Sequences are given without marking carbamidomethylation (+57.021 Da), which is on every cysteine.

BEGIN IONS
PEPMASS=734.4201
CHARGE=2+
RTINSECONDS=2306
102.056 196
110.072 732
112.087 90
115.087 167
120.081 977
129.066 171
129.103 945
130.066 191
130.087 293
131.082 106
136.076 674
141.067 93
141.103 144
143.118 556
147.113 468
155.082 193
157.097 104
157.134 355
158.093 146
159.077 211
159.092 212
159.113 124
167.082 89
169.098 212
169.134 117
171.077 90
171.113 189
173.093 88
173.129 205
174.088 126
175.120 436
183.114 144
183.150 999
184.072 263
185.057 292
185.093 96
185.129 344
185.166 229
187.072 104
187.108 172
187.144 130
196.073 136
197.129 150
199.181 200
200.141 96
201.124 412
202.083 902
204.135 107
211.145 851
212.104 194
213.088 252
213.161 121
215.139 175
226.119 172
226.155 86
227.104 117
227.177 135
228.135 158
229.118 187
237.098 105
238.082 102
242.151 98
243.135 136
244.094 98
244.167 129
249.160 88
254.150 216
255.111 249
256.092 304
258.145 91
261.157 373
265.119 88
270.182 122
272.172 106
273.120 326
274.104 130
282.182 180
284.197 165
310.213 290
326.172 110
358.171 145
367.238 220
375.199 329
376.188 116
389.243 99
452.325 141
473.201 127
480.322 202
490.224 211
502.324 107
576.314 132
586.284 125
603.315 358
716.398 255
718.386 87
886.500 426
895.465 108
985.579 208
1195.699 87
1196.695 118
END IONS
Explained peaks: 129.103 is y1-H2O; 130.087 is y1-NH3; 147.113 is y1; 174.088 is a2; 184.072 is b2-H2O; 185.057 is b2-NH3; 187.108 is y2-NH3; 202.083 is b2; 204.135 is y2; 255.111 is b3-H2O; 256.092 is b3-NH3; 261.157 is y3; 270.182 is internal LVG; 273.120 is b3; 282.182 is internal APL; 284.197 is internal GII; 310.213 is internal PLV; 358.171 is y4-NH3; 367.238 is internal PLVG; 375.199 is y4; 473.201 is y5-NH3; 480.322 is internal PLVGI; 490.224 is y5; 586.284 is y6-NH3; 603.315 is y6; 716.398 is y7; 886.500 is y9; 985.579 is y10; 1195.699 is y12; 1196.695 is y12+i
Peptide: NSAPLVGIILDNGGK (secure, 99%)
Chemical formula: C64H110N18O21; Calculated monoisotopic mass: 1466.8093 Da; Matched intensity: 36%; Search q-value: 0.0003; Source protein: Collagen alpha-1(XIV) chain (COL14A1, A0A286XTG1); Location: 1313-1327; Taxon: Cavia porcellus; Neutral mass: 1466.826 Da

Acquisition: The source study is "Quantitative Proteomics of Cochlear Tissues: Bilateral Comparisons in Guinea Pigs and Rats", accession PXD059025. Species in the dataset: Rattus norvegicus and Cavia porcellus. Sample conditions: run type: fraction series; material: cochlea (whole tissue); health: healthy; extract: SDS-PAGE in-gel trypsin digest; fraction: gel slice 2. Proteins were subjected to digestion with trypsin. Recorded with HCD fragmentation (instrument: Q Exactive).